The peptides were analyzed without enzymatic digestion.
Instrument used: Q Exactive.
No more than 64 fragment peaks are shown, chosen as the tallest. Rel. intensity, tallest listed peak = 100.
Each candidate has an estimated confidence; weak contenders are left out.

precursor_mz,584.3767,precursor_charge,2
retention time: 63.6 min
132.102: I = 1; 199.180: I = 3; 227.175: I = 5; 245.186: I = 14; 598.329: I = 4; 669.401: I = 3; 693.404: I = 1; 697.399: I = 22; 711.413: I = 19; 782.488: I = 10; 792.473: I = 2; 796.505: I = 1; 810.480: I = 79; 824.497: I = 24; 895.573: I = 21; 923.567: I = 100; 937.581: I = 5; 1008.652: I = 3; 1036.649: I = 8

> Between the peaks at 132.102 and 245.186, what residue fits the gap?
With a residue mass of 113.084, leucine or isoleucine (L/I) matches the gap of 113.084.

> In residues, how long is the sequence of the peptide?
11 residues long.

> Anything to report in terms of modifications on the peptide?
The answer is no.

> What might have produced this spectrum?
#1 VPRSASVLLLL, probability 0.99

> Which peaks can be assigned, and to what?
923.567 is b9, 810.480 is b8, 697.399 is b7, 895.573 is a9, 245.186 is y2, 782.488 is a8, 1036.649 is b10, 227.175 is y2-H2O, 598.329 is b6, 669.401 is a7, 1008.652 is a10, 792.473 is b8-H2O, 132.102 is y1

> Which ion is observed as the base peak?
m/z 923.567 = b9; the first 9 residues (VPRSASVLL), charge 1+.

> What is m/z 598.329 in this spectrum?
m/z 598.329 corresponds to b6, i.e. the first 6 residues (VPRSAS), charge 1+.